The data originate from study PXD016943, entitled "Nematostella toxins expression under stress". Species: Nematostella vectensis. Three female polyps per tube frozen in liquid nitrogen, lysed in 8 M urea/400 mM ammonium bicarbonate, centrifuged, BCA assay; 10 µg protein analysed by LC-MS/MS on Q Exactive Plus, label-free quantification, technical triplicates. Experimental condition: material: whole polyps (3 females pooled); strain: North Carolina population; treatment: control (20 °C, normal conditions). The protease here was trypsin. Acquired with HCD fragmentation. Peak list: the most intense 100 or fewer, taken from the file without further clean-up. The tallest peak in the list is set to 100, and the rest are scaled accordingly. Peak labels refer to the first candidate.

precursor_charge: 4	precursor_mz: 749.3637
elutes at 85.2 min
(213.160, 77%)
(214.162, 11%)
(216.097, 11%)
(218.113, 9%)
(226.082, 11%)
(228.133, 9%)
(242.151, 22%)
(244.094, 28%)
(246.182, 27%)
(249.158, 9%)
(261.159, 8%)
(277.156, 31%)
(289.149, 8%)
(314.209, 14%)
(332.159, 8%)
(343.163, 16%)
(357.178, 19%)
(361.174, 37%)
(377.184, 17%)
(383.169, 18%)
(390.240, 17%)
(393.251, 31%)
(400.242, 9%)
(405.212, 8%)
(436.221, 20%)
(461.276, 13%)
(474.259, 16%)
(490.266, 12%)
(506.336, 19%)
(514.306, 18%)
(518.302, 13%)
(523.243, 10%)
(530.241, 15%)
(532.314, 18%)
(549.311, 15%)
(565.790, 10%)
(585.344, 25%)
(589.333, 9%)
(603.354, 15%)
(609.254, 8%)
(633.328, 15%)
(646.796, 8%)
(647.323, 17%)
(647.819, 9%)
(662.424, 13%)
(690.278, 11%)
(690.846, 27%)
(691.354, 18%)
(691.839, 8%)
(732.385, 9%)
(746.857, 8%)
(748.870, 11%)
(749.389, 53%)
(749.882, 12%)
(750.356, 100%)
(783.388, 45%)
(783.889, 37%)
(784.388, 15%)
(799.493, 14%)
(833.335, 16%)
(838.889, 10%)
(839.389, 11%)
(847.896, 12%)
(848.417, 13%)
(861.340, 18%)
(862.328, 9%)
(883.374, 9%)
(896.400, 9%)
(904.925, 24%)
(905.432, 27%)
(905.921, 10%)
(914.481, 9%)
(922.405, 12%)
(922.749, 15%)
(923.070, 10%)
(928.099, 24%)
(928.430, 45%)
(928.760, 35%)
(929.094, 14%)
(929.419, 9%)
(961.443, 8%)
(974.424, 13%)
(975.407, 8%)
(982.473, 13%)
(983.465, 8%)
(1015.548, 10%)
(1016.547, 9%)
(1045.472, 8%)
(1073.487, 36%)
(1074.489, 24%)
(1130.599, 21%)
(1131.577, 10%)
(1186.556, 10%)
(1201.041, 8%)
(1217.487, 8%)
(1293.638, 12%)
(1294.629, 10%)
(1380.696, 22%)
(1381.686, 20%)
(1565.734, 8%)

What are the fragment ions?
y2 at 246.182, y3 at 393.251, y4 at 506.336, y6 at 662.424, y7 at 799.493, y7++ at 400.242, y9 at 1015.548, y10 at 1130.599, y10++ at 565.790, y11 at 1293.638, y11++ at 647.323, y12 at 1380.696, y12++ at 690.846, y14 at 1565.734, y14++ at 783.388, y15++ at 847.896, y16++ at 904.925, y26+++ at 928.099, b2 at 213.160, b11 at 1073.487, b12 at 1186.556, y15-H2O++ at 838.889, y16-NH3++ at 896.400, int INE at 357.178, int STGH at 383.169, b2 isotope at 214.162, y12++ isotope at 691.354, y14++ isotope at 783.889, y14++ 2nd isotope at 784.388, y15-H2O++ isotope at 839.389, y16++ isotope at 905.432, y26+++ isotope at 928.430, y26+++ 2nd isotope at 928.760, y26+++ 3rd isotope at 929.094, y9 isotope at 1016.547, b11 isotope at 1074.489

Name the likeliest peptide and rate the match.
LVSTGHFGGGC[Carbamidomethyl]INEGQSYDTDHGVIFVK - 99%

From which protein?
protein-ribulosamine 3-kinase (NEMVEDRAFT_v1g166358, A7S4K9), residues 23 to 50.

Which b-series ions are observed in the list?
b2, b11 and b12.